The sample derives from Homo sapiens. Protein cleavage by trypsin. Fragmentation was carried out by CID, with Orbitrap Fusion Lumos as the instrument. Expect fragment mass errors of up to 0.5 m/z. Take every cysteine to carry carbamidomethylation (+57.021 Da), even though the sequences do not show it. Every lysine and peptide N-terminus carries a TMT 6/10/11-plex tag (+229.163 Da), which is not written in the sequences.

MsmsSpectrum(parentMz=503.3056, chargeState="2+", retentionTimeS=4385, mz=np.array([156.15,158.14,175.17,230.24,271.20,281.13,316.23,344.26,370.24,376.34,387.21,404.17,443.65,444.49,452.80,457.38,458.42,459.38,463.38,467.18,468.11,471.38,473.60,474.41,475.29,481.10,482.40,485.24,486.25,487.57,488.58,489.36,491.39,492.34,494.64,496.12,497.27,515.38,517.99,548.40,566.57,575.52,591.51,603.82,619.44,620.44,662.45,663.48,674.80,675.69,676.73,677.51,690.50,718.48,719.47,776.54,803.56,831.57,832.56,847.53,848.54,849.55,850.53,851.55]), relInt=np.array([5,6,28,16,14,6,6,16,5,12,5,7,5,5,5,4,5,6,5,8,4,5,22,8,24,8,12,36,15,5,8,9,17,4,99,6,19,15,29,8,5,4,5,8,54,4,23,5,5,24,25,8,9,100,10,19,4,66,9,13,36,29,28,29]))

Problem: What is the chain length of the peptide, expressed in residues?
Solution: A total of 7 residues.

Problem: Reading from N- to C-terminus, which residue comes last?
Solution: R = arginine.

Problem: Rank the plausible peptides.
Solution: NFGAVLR, probability 0.99

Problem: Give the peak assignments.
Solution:
* 718.48 = b(5)
* 494.64 = prec-H2O++
* 831.57 = b(6)
* 619.44 = b(4)
* 175.17 = y(1)
* 662.45 = y(6)
* 491.39 = b(2)
* 344.26 = b(1)
* 515.38 = y(5)
* 271.20 = y(2)-NH3
* 719.47 = b(5) 13C
* 690.50 = a(5)
* 832.56 = b(6) 13C
* 548.40 = b(3)
* 158.14 = y(1)-NH3
* 316.23 = a(1)
* 458.42 = y(4)
* 370.24 = y(3)-NH3
* 387.21 = y(3)
* 663.48 = y(6) 13C
* 463.38 = a(2)
* 492.34 = b(2) 13C
* 803.56 = a(6)
* 620.44 = b(4) 13C

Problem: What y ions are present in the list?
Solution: y1, y3, y4, y5 and y6.

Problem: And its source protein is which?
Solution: rRNA methyltransferase 1, mitochondrial (MRM1, Q6IN84), residues 158 to 164.

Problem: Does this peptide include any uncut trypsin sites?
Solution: There are none.

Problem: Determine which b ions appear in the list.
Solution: b1, b2, b3, b4, b5 and b6.